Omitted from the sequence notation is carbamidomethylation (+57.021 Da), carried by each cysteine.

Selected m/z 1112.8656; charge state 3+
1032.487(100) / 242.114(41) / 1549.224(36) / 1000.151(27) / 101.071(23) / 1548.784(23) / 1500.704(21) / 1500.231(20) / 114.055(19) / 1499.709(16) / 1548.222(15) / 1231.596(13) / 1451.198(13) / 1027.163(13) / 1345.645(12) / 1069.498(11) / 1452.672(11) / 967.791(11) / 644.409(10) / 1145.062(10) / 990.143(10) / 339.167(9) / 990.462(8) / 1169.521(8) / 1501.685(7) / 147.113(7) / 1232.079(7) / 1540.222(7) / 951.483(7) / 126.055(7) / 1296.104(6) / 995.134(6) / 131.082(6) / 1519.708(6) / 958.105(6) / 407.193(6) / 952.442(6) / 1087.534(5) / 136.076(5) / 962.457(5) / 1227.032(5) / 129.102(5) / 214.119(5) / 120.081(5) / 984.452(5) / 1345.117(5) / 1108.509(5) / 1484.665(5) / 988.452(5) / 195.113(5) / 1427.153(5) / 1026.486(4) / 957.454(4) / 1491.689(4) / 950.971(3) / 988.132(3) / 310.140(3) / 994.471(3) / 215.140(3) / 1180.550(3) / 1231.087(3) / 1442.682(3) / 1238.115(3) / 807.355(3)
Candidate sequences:
1. [Acetyl]-AQPPPDVEGDDCLPAYRHLFCPDLLRDK - 0.90
Modifications: acetylation on the N-terminus
Mass error: +1.4 ppm
Intensity explained: 33%
Bond coverage: 8 of 27
Organism: Homo sapiens
Fragment matches: 147.11: y1, 644.41: y5, 1145.06: y18^2, 1231.09: y20^2, 1451.20: y24^2, 1499.71: y25^2, 1000.15: y25^3, 1548.22: y26^2, 114.06: b1, 242.11: b2, 339.17: b3, 129.10: y1-H2O, 1442.68: y24-NH3^2, 214.12: a2, 310.14: internal-PPD, 407.19: internal-PPPD, 101.07: Imm-Q, 120.08: Imm-F, 136.08: Imm-Y

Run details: Sample: Homo sapiens. The sample: method: Q Exactive, LC-MS/MS. Enzymatic digestion was performed using trypsin. The experiment used HCD for fragmentation.